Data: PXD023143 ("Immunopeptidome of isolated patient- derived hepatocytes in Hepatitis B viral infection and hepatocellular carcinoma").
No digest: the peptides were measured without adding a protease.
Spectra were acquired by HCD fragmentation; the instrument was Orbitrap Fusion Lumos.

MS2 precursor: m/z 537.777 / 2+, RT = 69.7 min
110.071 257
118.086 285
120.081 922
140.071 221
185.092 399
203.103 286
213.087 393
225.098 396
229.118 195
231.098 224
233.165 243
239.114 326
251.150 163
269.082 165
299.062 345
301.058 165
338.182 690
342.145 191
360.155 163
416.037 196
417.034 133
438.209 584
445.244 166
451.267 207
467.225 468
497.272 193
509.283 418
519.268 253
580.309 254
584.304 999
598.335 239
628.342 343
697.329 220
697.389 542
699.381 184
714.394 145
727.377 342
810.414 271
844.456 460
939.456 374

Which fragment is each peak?
118.09 = y1 +V | 497.27 = y4 +HLE | 584.30 = y5 +S | 697.39 = y6 +I | 844.46 = y7 +F | 231.10 = b2 +ET | 229.12 = y2-H2O | 213.09 = b2-H2O | 360.16 = b3-H2O | 697.33 = b6-H2O | 810.41 = b7-H2O | 939.46 = b8-H2O | 203.10 = a2 | 225.10 = internal-SH | 251.15 = internal-HL | 338.18 = internal-ISH | 451.27 = internal-ISHL | 467.23 = internal-SHLE | 110.07 = imm H | 120.08 = imm F

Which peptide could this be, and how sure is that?
ETFISHLEV - very high, 99%

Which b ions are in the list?
b2.

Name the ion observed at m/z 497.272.
The peak at m/z 497.272 is assigned to y4, which represents the last 4 residues (HLEV), charge 1+.

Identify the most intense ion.
At m/z 584.304 the ion is y5, which denotes the last 5 residues (SHLEV), charge 1+.